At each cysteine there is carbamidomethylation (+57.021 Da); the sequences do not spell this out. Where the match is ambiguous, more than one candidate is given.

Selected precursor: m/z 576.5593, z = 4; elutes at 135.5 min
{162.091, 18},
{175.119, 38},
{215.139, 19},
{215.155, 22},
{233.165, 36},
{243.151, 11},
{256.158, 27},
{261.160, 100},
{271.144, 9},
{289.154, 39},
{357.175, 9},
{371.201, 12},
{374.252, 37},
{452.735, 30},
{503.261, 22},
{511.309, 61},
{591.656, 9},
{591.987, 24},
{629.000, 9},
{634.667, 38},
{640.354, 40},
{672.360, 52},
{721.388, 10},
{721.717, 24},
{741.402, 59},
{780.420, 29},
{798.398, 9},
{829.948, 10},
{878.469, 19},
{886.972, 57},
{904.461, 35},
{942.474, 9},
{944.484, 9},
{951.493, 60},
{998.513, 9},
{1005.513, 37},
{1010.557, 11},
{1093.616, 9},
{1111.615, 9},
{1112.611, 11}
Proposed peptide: (ac)-VFLENVIRDAVTYTEHAKR
How sure: 0.99
Bonds covered: 13 of 18 | Protein: Histone H4 (H4C1, P62805) | Position in protein: 61-79 | Organism: Homo sapiens | Residues whose order the peaks leave open: I7-V11, A17-K18
Peak labels: 175.119 -> y1 | 256.158 -> y4²⁺ | 261.160 -> a2 | 271.144 -> b2-H2O | 289.154 -> b2 | 357.175 -> int(LEN) | 371.201 -> y6²⁺ | 374.252 -> y3 | 452.735 -> y7²⁺ | 503.261 -> y8²⁺ | 511.309 -> y4 | 591.656 -> y15³⁺ | 634.667 -> y16³⁺ | 640.354 -> y5 | 672.360 -> y17³⁺ | 721.388 -> y18³⁺ | 721.717 -> y18³⁺ 13C | 741.402 -> y6 | 780.420 -> y13²⁺ | 829.948 -> y14²⁺ | 878.469 -> y15-NH3²⁺ | 886.972 -> y15²⁺ | 904.461 -> y7 | 951.493 -> y16²⁺ | 1005.513 -> y8

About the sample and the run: The origin of the sample is Homo sapiens. Supernatants were precipitated with trichloroacetic acid, reduced with DTT, alkylated with acrylamide and run on SDS-PAGE, then digested in-gel with trypsin. Peptides were separated by nano-UPLC on a C18 column and analysed by Q Exactive top-10 HCD; quantification used spectral counts. Conditions of this sample: material: monocyte culture supernatant (secretome); method: SDS-PAGE in-gel digest, nanoLC-MS/MS Q Exactive HCD, label-free. Proteolytic enzyme: trypsin. Fragmentation type: HCD.